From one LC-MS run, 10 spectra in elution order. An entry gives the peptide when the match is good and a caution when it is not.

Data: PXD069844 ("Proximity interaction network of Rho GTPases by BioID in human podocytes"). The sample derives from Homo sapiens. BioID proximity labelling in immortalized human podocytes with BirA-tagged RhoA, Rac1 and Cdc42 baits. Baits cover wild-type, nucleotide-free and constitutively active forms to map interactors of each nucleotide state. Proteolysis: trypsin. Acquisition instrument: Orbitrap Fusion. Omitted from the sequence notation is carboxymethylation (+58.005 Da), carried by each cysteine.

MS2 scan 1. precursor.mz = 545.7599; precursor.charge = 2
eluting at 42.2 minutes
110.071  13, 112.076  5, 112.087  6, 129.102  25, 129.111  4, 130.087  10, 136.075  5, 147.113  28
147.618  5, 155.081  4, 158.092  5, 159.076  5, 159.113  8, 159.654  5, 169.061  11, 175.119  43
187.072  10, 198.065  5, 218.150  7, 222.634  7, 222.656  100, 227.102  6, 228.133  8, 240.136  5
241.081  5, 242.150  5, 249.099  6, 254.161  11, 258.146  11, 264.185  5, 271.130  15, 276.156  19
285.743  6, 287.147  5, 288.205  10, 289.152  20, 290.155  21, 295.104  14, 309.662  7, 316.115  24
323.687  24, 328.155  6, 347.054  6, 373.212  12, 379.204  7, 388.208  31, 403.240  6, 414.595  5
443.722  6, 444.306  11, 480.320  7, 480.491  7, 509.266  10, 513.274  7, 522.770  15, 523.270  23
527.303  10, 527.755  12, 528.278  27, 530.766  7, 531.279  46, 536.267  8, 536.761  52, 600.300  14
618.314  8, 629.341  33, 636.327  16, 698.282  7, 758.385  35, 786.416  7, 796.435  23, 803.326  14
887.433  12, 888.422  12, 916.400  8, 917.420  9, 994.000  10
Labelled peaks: parent-H2O++ = 536.761, y1 = 175.119, y6-NH3 = 758.385, y5-NH3 = 629.341, y6++ = 388.208, y5++ = 323.687, b3 = 316.115, b7 = 803.326, y7-NH3 = 887.433, b2-H2O = 169.061, y3 = 444.306, y2 = 288.205, b2 = 187.072, b8 = 916.400, y6-H2O++ = 379.204, immonium R-NH3 = 112.087, y7-H2O++ = 443.722, y1-NH3 = 158.092, a2 = 159.076
Possible identities:
- (+27.99)-SAEESDRLR [75%]
- S(+27.99)AEESDRLR [10%]

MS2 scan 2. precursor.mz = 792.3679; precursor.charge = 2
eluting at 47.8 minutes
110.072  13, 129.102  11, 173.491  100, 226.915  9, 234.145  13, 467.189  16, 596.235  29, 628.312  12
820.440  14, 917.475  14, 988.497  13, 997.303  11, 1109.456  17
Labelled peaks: b5 = 596.235, b10 = 1109.456, b4 = 467.189, y8 = 917.475, immonium H = 110.072, y2 = 234.145, y9 = 988.497, y1-H2O = 129.102
Possible identities:
- (+27.99)-TAEHEAAQQDLQSK [40%]

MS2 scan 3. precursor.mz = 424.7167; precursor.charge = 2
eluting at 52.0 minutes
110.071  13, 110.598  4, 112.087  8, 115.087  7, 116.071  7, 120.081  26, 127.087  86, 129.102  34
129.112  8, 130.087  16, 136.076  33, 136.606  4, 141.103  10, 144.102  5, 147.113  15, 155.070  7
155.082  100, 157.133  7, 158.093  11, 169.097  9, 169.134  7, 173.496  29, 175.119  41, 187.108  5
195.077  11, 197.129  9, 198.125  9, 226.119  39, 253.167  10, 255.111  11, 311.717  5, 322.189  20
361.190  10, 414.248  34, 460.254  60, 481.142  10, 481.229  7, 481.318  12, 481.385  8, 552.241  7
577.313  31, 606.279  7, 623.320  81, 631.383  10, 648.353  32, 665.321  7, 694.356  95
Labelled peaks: b2 = 155.082, y6 = 694.356, a2 = 127.087, y5 = 623.320, y4 = 460.254, y1 = 175.119, b3 = 226.119, immonium Y = 136.076, y1-NH3 = 158.093, PA-CO internal = 141.103, a3 = 198.125, PA internal = 169.097, immonium R-NH3 = 112.087
Possible identities:
- GPAYGLS(+27.99)R [85%]

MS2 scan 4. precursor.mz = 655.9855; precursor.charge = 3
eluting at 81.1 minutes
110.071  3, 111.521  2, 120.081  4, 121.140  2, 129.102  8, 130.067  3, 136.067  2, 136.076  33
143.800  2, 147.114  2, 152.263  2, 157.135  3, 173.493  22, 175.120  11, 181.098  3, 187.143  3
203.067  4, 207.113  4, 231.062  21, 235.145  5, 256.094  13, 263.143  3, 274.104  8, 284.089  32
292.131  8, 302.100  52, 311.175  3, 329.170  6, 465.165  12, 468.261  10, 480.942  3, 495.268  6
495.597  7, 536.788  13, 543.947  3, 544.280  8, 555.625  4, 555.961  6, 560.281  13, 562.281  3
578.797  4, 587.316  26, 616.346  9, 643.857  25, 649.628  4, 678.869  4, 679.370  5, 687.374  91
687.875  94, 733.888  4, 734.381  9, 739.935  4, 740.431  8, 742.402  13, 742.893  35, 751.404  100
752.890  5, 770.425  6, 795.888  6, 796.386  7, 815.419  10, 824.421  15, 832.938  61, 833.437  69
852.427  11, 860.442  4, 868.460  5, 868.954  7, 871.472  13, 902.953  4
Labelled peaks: y13++ = 751.404, y12++ 13C = 687.875, y12++ = 687.374, y14++ 13C = 833.437, y14++ = 832.938, b3 = 302.100, y13-NH3++ = 742.893, immonium Y = 136.076, b3-H2O = 284.089, y10++ = 587.316, y11++ = 643.857, b2 = 231.062, y14-NH3++ = 824.421, y13-H2O++ = 742.402, y9++ = 536.788, b4 = 465.165, y1 = 175.120, y8++ = 468.261, y6 = 616.346, YQ internal = 292.131, a3 = 274.104, y15++ 13C = 868.954, y14+++ 13C = 555.961, y15++ = 868.460, y14+++ = 555.625, y10-NH3++ = 578.797, a2 = 203.067, immonium H = 110.071
Possible identities:
- (+27.99)-DSAYQSITHYRPVSASR [55%]
- DS(+27.99)AYQSITHYRPVSASR [30%]

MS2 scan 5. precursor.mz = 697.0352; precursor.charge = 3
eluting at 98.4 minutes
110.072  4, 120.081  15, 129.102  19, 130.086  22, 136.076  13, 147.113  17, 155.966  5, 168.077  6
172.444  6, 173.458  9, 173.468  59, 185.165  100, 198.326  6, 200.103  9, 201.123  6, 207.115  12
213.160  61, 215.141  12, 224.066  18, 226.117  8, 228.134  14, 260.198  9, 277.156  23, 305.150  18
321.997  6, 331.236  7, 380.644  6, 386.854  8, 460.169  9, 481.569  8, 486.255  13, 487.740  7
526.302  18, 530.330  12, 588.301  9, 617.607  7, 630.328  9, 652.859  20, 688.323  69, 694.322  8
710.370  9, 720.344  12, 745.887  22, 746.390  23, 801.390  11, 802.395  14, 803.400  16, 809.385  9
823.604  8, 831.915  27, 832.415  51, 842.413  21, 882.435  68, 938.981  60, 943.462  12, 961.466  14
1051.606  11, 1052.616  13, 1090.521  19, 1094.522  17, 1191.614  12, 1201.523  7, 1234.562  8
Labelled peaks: a2 = 185.165, b13++ = 688.323, y17++ = 882.435, b2 = 213.160, y18++ = 938.981, y16++ 13C = 832.415, y16++ = 831.915, y14++ 13C = 746.390, y14++ = 745.887, y1-NH3 = 130.086, y12++ = 652.859, y1-H2O = 129.102, y1 = 147.113, y15++ = 803.400, IT internal = 215.141, y11 = 1191.614, y5 = 530.330, y2 = 260.198, y13++ = 710.370, QA internal = 200.103, y3 = 331.236, immonium H = 110.072
Possible identities:
- IVITGDADID(-18.01)HDQALAQAIK [40%]
- IVITGDADIDHD(-18.01)QALAQAIK [40%]

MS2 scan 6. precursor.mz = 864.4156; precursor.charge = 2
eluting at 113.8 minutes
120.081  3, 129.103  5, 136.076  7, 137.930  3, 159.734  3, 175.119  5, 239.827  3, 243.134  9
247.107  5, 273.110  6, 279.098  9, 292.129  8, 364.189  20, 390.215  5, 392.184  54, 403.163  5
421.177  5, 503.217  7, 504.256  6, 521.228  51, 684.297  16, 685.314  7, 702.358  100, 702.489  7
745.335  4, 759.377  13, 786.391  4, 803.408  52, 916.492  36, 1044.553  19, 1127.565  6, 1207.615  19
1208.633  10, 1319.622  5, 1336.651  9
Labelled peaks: y6 = 702.358, b3 = 392.184, y7 = 803.408, b4 = 521.228, y8 = 916.492, a3 = 364.189, y9 = 1044.553, y10 = 1207.615, b5 = 684.297, IE internal = 243.134, b2 = 279.098, y11 = 1336.651, YQ internal = 292.129, b4-H2O = 503.217, immonium Y = 136.076, y4 = 504.256, y1 = 175.119, EYQ-H2O internal = 403.163, EYQ internal = 421.177, y3 = 390.215, y11-NH3 = 1319.622, y7-NH3 = 786.391
Possible identities:
- (+27.99)-SYIEYQLTPTNTNR [85%]

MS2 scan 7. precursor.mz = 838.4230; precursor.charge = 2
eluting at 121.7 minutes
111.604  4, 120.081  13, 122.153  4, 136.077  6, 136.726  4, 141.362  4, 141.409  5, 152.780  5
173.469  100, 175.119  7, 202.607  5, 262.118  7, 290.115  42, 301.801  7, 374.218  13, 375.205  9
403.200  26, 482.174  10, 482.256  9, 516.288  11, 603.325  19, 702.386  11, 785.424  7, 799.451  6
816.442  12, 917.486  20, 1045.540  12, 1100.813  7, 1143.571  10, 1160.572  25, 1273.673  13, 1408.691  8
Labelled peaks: b2 = 290.115, b3 = 403.200, b10 = 1160.572, y9 = 917.486, y6 = 603.325, y12 = 1273.673, immonium F = 120.081, y3 = 374.218, y10 = 1045.540, y8 = 816.442, b4 = 516.288, y7 = 702.386, a3 = 375.205, y1 = 175.119, a2 = 262.118
Possible identities:
- (+27.99)-NFILDQTNVSAAAQR [85%]

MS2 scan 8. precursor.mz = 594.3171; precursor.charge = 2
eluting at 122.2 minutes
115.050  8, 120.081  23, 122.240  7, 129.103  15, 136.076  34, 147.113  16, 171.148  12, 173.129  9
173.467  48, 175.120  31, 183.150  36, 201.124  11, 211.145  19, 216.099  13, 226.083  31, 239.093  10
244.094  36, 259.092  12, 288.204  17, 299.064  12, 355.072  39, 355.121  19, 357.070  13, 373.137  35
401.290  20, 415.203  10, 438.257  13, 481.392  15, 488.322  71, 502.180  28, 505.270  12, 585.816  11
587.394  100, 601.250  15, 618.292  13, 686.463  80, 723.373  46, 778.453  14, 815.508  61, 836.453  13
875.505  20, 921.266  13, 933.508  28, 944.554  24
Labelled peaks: y5 = 587.394, y6 = 686.463, y4 = 488.322, y7 = 815.508, b2 = 244.094, b3 = 373.137, b2-H2O = 226.083, y1 = 175.120, b4 = 502.180, y8 = 944.554, y3 = 401.290, b3-H2O = 355.121, y2 = 288.204, b5 = 601.250, a2 = 216.099, EE internal = 259.092, parent-NH3++ = 585.816, SL internal = 201.124, SL-CO internal = 173.129
Possible identities:
- (+27.99)-SQEEVVSLLR [85%]

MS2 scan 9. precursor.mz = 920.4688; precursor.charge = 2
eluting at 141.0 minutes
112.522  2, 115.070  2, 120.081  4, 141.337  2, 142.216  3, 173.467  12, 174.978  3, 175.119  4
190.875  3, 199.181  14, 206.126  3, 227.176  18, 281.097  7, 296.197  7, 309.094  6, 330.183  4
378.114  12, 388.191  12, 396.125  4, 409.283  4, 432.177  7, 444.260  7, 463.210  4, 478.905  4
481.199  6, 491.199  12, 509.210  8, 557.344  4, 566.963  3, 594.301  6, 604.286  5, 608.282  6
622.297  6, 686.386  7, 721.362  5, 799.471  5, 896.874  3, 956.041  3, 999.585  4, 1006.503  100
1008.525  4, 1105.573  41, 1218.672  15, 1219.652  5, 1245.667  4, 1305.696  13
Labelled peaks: y9 = 1006.503, y10 = 1105.573, b2 = 227.176, y11 = 1218.672, a2 = 199.181, y12 = 1305.696, CFS-H2O internal = 378.114, b3 = 388.191, ICFS internal = 509.210, CF-CO internal = 281.097, b5 = 622.297, CF internal = 309.094, a5 = 594.301, b5-H2O = 604.286, y1 = 175.119, CFS internal = 396.125, immonium F = 120.081
Possible identities:
- LICFSLVSPASFENVR [90%]

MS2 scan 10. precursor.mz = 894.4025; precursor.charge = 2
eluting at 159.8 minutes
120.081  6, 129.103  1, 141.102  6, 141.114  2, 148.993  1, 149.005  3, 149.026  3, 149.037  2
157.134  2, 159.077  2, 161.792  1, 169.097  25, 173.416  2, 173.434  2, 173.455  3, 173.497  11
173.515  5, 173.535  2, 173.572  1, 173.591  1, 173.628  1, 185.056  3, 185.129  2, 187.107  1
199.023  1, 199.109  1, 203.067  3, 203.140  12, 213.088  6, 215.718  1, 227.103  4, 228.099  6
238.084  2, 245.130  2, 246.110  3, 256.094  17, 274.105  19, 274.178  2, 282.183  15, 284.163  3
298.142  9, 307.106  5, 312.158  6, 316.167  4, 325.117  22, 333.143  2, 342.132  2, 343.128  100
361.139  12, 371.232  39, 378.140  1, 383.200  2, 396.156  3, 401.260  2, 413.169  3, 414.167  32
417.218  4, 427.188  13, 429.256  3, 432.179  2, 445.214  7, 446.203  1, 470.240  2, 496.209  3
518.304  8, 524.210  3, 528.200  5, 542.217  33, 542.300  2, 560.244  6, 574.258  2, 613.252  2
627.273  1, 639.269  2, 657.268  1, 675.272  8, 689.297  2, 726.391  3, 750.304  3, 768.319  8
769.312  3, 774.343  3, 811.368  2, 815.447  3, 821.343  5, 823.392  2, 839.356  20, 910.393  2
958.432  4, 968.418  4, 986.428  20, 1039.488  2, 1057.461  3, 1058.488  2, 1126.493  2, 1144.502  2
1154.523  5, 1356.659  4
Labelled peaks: b4-H2O = 343.128, y4 = 371.232, PDVDD internal = 542.217, b5-H2O = 414.167, AP internal = 169.097, b3 = 274.105, b3-H2O = 256.094, PAL internal = 282.183, PDVD internal = 427.188, b4 = 361.139, y2 = 203.140, PEA internal = 298.142, y5 = 518.304, PEAF internal = 445.214, AP-CO internal = 141.102, immonium F = 120.081, PDV internal = 312.158, PD internal = 213.088, PE internal = 227.103, y13 = 1356.659, AFP internal = 316.167, b2-H2O = 185.056, b2 = 203.067, a3 = 246.110, FPAL internal = 429.256, y8 = 815.447, DPEA internal = 413.169, y2-H2O = 185.129, FP internal = 245.130, a4 = 333.143, b5 = 432.179, DPE internal = 342.132, y3 = 274.178, SA internal = 159.077, PDVDDP internal = 639.269, PE-CO internal = 199.109
Possible identities:
- (+27.99)-SSASAPDVDDPEAFPALA [40%]